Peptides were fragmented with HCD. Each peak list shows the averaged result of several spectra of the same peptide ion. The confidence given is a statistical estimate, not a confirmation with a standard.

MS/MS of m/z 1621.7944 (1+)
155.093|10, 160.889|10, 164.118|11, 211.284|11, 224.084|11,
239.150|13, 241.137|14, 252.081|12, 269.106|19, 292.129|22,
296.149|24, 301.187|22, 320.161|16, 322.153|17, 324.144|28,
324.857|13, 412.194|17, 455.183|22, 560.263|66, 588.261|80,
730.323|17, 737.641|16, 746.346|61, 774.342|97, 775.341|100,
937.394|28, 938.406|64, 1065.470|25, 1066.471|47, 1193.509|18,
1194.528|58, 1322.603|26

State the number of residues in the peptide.
Length: 13 residues.

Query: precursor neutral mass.
Neutral mass = 1 × (m/z − 1.00728) = 1620.787 Da.

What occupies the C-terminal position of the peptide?
It is lysine (K).

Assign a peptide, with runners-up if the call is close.
1. VGYMHWYQQKPGK [99%]

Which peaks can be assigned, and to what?
301.187,y3
320.161,b3
455.183,MHW internal
560.263,a5
588.261,b5
746.346,a6
774.342,b6
937.394,b7
1065.470,b8
1193.509,b9